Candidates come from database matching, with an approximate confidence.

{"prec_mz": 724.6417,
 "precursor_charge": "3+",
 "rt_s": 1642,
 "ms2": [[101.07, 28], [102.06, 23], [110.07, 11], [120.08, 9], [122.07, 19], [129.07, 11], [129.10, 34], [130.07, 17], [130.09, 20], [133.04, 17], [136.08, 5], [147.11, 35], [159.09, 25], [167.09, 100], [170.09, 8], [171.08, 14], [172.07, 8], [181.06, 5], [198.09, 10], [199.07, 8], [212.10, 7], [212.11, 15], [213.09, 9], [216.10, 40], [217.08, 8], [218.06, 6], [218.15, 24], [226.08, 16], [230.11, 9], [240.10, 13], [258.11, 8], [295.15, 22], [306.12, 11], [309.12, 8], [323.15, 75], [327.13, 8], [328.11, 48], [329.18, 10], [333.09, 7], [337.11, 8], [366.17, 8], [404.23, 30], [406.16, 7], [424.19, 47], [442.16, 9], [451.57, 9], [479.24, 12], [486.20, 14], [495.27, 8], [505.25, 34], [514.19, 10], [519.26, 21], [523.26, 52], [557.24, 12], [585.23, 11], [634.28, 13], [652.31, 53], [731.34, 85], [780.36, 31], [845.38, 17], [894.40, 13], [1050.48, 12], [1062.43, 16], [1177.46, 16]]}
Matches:
* (+57.02)-HQTVEQNTDGC(+57.02)NPDDWAK, 65%
* H(+57.02)QTVEQNTDGC(+57.02)NPDDWAK, 10%
The fragments leave the site open.
Fragment assignments (first sequence):
ion	m/z
Q immonium	101.07
E immonium	102.06
H immonium	110.07
y1-H2O	129.10
y1-NH3	130.09
C(cam) immonium	133.04
y1	147.11
W immonium	159.09
a1	167.09
internal NT-H2O	198.09
internal TD-H2O	199.07
internal NP	212.10
internal PD	213.09
internal NT	216.10
internal TD	217.08
internal GC(+57.02)	218.06
y2	218.15
internal QT	230.11
internal EQ-H2O	240.10
internal EQ	258.11
a2	295.15
b2-NH3	306.12
b2	323.15
internal NPD	327.13
internal PDD	328.11
internal QTV	329.18
internal DGC(+57.02)	333.09
y6++	366.17
y3	404.23
b3	424.19
internal NPDD	442.16
a4	495.27
b4-H2O	505.25
internal PDDW	514.19
y4	519.26
b4	523.26
internal PDDWA	585.23
y5	634.28
b5	652.31
y6	731.34
b6	780.36
y7	845.38
b7	894.40
y9	1062.43
y10	1177.46

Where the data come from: The sample analysed here came from Equus caballus. Conditions of this sample: material: synovial fluid; extract: native (no depletion). Protease for the digest: trypsin. Source instrument: Q Exactive.